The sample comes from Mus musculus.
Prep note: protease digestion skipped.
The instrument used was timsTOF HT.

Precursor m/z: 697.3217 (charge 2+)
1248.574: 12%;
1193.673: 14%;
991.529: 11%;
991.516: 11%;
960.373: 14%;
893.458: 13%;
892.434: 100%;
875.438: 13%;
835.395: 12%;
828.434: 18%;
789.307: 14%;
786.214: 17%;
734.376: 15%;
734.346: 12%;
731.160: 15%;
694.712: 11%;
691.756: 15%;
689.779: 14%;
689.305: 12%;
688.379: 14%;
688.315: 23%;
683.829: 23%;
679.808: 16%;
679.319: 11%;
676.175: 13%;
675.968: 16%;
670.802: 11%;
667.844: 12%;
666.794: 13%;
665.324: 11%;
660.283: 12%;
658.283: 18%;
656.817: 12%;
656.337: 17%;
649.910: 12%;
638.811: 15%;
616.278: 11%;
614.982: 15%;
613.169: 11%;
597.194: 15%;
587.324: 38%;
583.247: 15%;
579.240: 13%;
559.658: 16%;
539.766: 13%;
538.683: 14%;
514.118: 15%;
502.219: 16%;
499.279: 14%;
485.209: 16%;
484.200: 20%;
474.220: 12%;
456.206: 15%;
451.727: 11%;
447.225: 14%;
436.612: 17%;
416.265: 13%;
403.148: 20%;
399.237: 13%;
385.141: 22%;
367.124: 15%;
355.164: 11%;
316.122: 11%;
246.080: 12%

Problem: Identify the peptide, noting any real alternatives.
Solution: ADESVGTM(+15.99)GNRLQ
How sure: 99%

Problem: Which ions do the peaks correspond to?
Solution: [(892.434, "y8"), (587.324, "y5"), (688.315, "precursor-H2O 2+"), (385.141, "b4-H2O"), (484.200, "b5-H2O"), (403.148, "b4"), (828.434, "y8-CH4SO"), (502.219, "b5"), (734.376, "y6"), (960.373, "b10-H2O"), (789.307, "b8-H2O"), (399.237, "y3-NH3"), (539.766, "y10 2+"), (416.265, "y3"), (835.395, "y7"), (474.220, "a5"), (660.283, "b7"), (991.516, "y9"), (665.324, "precursor-CH4SO 2+")]

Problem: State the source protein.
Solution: Fructose-bisphosphate aldolase B (Aldob, Q91Y97), residues 33 to 45.

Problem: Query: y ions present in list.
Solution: y3, y5, y6, y7, y8, y9 and y10.

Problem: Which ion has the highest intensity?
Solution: Identity of m/z 892.434: y8 - the last 8 residues (GTMGNRLQ), charge 1+.